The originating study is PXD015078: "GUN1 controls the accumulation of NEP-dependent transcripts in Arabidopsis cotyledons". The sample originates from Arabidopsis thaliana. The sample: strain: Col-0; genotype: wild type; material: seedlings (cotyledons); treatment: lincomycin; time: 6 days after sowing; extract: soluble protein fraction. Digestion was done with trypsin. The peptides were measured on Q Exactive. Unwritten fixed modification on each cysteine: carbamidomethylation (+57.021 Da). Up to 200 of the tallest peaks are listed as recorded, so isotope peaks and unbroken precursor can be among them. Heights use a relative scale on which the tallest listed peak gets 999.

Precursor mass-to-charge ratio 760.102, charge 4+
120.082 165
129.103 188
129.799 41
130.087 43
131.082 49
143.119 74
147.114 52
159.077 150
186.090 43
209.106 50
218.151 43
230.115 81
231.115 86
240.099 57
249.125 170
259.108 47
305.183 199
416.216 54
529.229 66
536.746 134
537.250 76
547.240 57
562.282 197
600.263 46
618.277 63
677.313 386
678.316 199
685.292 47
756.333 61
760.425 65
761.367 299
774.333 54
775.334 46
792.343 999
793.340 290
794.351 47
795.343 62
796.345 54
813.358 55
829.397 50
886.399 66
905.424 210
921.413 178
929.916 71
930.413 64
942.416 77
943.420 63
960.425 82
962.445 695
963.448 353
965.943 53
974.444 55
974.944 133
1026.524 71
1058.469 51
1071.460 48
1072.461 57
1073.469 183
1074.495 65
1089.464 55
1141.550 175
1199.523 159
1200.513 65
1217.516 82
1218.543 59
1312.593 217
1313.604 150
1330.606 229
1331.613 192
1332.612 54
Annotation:
| m/z | ion |
|---|---|
| 147.114 | y1+ +K |
| 218.151 | y2+ +A |
| 305.183 | y3+ +S |
| 562.282 | y5+ +EQ |
| 677.313 | y6+ +D |
| 792.343 | y7+ +D |
| 905.424 | y8+ +L |
| 962.445 | y9+ +G |
| 974.944 | y18++ |
| 685.292 | b6+ |
| 756.333 | b7+ +A |
| 813.358 | b8+ +G |
| 960.425 | b9+ +F |
| 1089.464 | b10+ +E |
| 1217.516 | b11+ +Q |
| 1330.606 | b12+ +L |
| 974.444 | b18++ |
| 129.103 | y1-H2O+ |
| 130.087 | y1-NH3+ |
| 416.216 | y4-NH3+ |
| 774.333 | y7-H2O+ |
| 1073.469 | y10-NH3+ |
| 536.746 | y10-H2O++ |
| 259.108 | b2-H2O+ |
| 795.343 | b8-H2O+ |
| 942.416 | b9-H2O+ |
| 1071.460 | b10-H2O+ |
| 1199.523 | b11-H2O+ |
| 600.263 | b11-H2O++ |
| 1312.593 | b12-H2O+ |
| 886.399 | b16-H2O++ |
| 929.916 | b17-H2O++ |
| 965.943 | b18-NH3++ |
| 1058.469 | b20-NH3++ |
| 249.125 | a2+ |
| 131.082 | int(SA-CO) |
| 159.077 | int(SA) |
| 186.090 | int(QG) |
| 209.106 | int(AH) |
| 120.082 | imm(F) |
| 537.250 | y10-H2O++ iso1 |
| 678.316 | y6+ iso1 |
| 775.334 | y7-H2O+ iso1 |
| 793.340 | y7+ iso1 |
| 796.345 | b8-H2O+ iso1 |
| 930.413 | b17-H2O++ iso1 |
| 943.420 | b9-H2O+ iso1 |
| 963.448 | y9+ iso1 |
| 1072.461 | b10-H2O+ iso1 |
| 1313.604 | b12-H2O+ iso1 |
| 1331.613 | b12+ iso1 |
| 1332.612 | b12+ iso2 |
Putative peptide: EFEAAHAGFEQLKTDDSAQGLDDEQSAK
Certainty: very high
PTMs: none | Bonds covered: 16 of 27 | Observed mass: 3036.379 Da | Residues the ladder does not order: E1-H6, K13-A18, E24-Q25